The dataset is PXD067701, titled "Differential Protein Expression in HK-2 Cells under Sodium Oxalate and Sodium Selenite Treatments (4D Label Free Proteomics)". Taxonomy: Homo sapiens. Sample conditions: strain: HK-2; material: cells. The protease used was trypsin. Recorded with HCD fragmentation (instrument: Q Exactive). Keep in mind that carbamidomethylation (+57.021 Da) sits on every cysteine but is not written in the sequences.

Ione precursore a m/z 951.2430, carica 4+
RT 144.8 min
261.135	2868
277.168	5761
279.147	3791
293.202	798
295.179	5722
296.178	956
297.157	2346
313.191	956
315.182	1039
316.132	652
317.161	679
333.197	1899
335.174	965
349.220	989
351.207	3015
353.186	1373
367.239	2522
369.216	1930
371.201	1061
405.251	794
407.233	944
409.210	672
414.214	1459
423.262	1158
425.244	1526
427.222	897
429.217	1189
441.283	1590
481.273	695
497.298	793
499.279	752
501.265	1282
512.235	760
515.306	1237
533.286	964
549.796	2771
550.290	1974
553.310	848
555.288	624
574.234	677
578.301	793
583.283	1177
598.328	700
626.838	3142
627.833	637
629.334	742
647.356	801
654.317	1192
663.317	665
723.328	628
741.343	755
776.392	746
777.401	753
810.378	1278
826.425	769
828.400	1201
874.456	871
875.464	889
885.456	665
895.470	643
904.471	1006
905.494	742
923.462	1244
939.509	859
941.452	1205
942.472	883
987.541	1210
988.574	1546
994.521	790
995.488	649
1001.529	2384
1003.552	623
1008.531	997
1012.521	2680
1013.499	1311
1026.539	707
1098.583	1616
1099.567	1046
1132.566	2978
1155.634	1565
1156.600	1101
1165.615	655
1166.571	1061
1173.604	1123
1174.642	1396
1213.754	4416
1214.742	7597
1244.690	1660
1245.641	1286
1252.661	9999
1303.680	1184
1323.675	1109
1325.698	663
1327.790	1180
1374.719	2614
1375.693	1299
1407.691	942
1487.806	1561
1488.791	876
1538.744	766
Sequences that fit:
1. LGQDALLDLSFAYMPPTSEAASSLAPGPPPFGLEWR (0.90)
PTMs: none; Elemental formula: C175H261N41O52S; Theoretical neutral mass: 3800.8760 Da; Error: +17.6 ppm; Explained intensity: 25%; Cleavages seen: 13 of 35; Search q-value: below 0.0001; Source protein: Tapasin (TAPBP, O15533); Taxon: Homo sapiens; Order not shown by the fragments: L1-L6, L7-D8, A12-Y13, P15-L24, P30-R36
Interpreted peaks: {"369.216": "int(SLAP)", "501.265": "y8++", "512.235": "int(PPTSE)", "549.796": "y9++", "578.301": "y10++", "598.328": "b6", "626.838": "y11++", "826.425": "b8", "904.471": "y7", "939.509": "b9", "1001.529": "y8", "1008.531": "b10-H2O", "1026.539": "b10", "1098.583": "y9", "1132.566": "y22++", "1156.600": "b11-NH3", "1173.604": "b11", "1252.661": "y11", "1323.675": "y12", "1407.691": "b13", "1538.744": "b14"}